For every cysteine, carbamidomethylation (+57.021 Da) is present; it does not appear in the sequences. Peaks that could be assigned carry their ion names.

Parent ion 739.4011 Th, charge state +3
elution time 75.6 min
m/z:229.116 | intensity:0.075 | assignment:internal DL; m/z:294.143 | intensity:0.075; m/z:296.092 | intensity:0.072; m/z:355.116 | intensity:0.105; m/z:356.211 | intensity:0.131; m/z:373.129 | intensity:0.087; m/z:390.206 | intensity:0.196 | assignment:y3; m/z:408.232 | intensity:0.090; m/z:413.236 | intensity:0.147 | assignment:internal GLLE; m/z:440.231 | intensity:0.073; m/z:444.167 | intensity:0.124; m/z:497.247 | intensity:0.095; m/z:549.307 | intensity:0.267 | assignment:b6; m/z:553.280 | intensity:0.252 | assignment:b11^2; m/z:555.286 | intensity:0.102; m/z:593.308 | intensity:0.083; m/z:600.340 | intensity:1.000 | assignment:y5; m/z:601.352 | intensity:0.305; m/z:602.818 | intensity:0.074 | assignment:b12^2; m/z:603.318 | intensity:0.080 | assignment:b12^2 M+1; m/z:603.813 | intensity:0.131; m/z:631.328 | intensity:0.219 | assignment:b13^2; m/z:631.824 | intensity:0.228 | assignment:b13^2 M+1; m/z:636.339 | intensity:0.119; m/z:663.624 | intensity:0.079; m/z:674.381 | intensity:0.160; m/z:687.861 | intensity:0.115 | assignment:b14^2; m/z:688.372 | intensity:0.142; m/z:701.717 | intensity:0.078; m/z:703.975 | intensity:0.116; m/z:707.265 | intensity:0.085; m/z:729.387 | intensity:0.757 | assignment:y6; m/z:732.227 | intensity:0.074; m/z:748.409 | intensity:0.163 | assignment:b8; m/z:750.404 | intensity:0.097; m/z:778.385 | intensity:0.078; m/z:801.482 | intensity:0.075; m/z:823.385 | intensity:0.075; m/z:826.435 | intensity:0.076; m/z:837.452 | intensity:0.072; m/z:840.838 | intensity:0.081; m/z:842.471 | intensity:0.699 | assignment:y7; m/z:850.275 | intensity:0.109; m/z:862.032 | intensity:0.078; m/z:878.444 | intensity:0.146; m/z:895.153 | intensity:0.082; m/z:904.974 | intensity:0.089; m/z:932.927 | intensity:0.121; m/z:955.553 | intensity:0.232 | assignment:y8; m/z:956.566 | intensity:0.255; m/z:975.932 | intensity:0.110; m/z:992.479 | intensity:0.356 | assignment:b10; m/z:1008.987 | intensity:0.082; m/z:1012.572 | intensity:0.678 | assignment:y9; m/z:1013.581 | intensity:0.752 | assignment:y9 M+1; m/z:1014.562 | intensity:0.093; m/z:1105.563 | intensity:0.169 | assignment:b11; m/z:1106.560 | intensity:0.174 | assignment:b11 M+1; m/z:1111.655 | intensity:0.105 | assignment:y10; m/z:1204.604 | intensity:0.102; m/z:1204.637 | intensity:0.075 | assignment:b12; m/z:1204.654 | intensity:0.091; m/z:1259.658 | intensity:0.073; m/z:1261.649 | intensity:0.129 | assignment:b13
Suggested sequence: HAAGVLAQEDLVGLLEPINTR
Posterior probability: 99%
PTMs: none
Error: -6.6 ppm
Share of listed intensity explained: 62%
Bond coverage: 10 of 20
Protein's organism: Homo sapiens
Measured neutral mass: 2215.181 Da
Residues whose order the peaks leave open: H1-L6, A7-Q8, E9-D10, P17-I18, N19-R21

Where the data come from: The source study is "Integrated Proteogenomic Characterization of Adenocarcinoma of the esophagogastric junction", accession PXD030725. The sample was taken from Homo sapiens. Experimental condition: material: esophagogastric junction tissue. Protein digestion was performed with trypsin. Which instrument? autoflex.